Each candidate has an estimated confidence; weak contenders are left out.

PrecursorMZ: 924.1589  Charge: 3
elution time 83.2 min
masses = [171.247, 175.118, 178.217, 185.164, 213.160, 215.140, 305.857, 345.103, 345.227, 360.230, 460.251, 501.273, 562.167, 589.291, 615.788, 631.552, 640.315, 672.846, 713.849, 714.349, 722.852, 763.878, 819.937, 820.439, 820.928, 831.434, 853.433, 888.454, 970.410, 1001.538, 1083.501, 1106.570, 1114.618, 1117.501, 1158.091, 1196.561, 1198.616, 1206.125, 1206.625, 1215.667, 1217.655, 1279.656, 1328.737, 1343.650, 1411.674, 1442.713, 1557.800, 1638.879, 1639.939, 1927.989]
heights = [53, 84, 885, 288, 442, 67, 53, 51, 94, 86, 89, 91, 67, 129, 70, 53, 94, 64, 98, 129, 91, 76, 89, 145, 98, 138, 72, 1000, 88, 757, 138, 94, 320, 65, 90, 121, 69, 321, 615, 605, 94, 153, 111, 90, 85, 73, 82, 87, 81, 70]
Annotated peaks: y1 +R at 175.118; y3 +AV at 345.227; y4 +D at 460.251; y5 +E at 589.291; y6 +K[+114.0429] at 831.434; y7 +G at 888.454; y8 +I at 1001.538; y8++ at 501.273; y9 +I at 1114.618; y10 +T at 1215.667; y21++ at 1206.125; y22++ +F at 1279.656; b2 +VI at 213.160; b3 +F at 360.230; b13 at 1442.713; a2 at 185.164; int IT at 215.140; y21++ M+1 at 1206.625
Peptide: VIFPAAEDKDQDLITIIGK[+114.0429]EDAVR (confidence 99%)
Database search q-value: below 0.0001 | From protein: Vigilin (HDLBP, Q00341) | Organism: Homo sapiens

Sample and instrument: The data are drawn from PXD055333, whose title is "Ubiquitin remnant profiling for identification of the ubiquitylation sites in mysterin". Derived from Homo sapiens. Protease: trypsin. For these measurements the instrument was Orbitrap Fusion Lumos and fragmentation was done by HCD.